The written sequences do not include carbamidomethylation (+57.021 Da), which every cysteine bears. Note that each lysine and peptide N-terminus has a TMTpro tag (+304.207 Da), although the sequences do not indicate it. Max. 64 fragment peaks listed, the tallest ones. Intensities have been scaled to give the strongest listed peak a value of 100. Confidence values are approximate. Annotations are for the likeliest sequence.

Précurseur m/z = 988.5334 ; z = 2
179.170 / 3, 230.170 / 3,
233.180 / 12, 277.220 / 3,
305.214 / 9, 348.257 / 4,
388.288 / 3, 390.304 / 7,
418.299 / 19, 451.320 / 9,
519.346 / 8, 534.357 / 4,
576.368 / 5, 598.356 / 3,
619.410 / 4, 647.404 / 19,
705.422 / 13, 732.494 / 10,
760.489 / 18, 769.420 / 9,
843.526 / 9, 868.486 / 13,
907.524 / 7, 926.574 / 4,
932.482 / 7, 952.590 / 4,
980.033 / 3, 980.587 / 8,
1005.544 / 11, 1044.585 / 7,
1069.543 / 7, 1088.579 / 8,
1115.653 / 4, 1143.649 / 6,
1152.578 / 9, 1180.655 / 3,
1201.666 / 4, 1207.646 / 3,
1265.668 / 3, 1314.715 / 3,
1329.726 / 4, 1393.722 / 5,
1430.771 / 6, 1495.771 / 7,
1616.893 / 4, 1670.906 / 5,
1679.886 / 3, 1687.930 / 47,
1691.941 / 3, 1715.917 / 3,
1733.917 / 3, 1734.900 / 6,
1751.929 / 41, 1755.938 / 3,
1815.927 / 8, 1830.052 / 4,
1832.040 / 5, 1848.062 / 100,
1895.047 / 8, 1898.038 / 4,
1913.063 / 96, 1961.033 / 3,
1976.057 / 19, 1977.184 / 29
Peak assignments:
mz,ion
451.320,y1+
598.356,y2+
769.420,y4+
932.482,y5+
1069.543,y6+
418.299,b1+
519.346,b2+
576.368,b3+
647.404,b4+
760.489,b5+
907.524,b6+
1044.585,b7+
1207.646,b8+
534.357,y2-CH4SO+
705.422,y4-CH4SO+
868.486,y5-CH4SO+
1005.544,y6-CH4SO+
1152.578,y7-CH4SO+
1265.668,y8-CH4SO+
1393.722,y10-CH4SO+
843.526,b6-CH4SO+
980.587,b7-CH4SO+
1143.649,b8-CH4SO+
1314.715,b10-CH4SO+
390.304,a1+
619.410,a4+
732.494,a5+
1976.057,p+
305.214,intact tag
Match: LTGAIM(ox)HYGNM(ox)K, probability 0.99
Mods: oxidation on M6 and oxidation on M11 | Elemental formula: C74[13C]14H144N18[15N]4O24S2 | Calculated mass: 1975.0516 Da | Cleavages seen: 10 of 11 | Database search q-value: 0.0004 | Observed mass: 1975.052 Da | Order not shown by the fragments: G9-N10

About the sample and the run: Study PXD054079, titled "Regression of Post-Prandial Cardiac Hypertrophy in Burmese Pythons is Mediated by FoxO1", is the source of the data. The sample was sourced from Python bivittatus. Recorded for this sample: material: heart ventricle tissue; mixed: pooled feeding timepoints (TMT multiplex). Proteins were proteolysed with trypsin. Acquired on Q Exactive HF-X. Fragment m/z values are singly charged equivalents where a charge could be assigned, and as recorded otherwise.